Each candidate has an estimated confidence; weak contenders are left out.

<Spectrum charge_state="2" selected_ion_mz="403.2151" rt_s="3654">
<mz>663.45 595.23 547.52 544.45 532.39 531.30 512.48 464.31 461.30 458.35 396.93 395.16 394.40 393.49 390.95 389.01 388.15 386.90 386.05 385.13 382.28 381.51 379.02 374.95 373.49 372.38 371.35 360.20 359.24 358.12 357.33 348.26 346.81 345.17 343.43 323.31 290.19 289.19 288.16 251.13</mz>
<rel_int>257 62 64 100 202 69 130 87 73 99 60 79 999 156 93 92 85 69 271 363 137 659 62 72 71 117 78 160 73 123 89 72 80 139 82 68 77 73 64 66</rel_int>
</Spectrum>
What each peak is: 394.40 precursor-H2O++, 663.45 y6, 532.39 y5, 345.17 b3, 458.35 b4, 461.30 y4, 348.26 y3
Matches: {"(+43.01)-VMAISNK": "90%"}
Mods: carbamylation on the N-terminus; Formula: C33H60N10O11S; Monoisotopic mass: 804.4164 Da; Precursor mass error: -0.9 ppm; Matched intensity: 32%; Cleavages seen: 4 of 6; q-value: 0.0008; Species: Bacillus subtilis; Neutral mass: 804.416 Da; Order not shown by the fragments: S5-K7

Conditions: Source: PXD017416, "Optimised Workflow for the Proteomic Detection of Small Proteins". The sample was obtained from Bacillus subtilis subsp. subtilis str. 168. The sample: strain: 168 trp+; material: cells; extract: Lys-C digest; method: LTQ Orbitrap Elite, CID. Tandem mass spectra were obtained by CID. Fragment m/z values are accurate only to about 0.5.